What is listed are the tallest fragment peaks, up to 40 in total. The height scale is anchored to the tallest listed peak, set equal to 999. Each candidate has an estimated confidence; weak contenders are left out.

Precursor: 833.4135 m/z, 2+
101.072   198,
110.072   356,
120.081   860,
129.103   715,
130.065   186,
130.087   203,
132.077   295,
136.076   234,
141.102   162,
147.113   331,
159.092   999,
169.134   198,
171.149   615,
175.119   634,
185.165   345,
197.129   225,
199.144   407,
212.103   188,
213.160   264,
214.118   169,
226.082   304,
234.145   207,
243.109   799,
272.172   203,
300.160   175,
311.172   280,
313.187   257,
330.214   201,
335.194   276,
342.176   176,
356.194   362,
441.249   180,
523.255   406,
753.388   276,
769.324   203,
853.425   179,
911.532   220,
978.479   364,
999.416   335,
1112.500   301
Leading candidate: VVNQLLTEMDGMTSK
Match confidence: 0.99
PTMs: none | Chemical formula: C69H120N18O25S2 | Calculated monoisotopic mass: 1664.8113 Da | Share of listed intensity explained: 39% | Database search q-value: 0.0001 | Source protein: Cell division control protein Cdc48 (NCU00018, U9W4Q2) | Order taken from the database: T7-E8, M9-D10, G11-M12
Fragment ions: 147.11 [y1+], 234.15 [y2+], 335.19 [y3+], 523.26 [y5+], 769.32 [y7+], 999.42 [y9+], 1112.50 [y10+], 199.14 [b2+], 313.19 [b3+], 441.25 [b4+], 129.10 [y1-H2O+], 130.09 [y1-NH3+], 171.15 [a2+], 342.18 [int VNQ], 356.19 [int NQL], 101.07 [imm. Q]

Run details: Taxon: Neurospora crassa. Cleavage enzyme: trypsin. Mass spectrometer used: Q Exactive.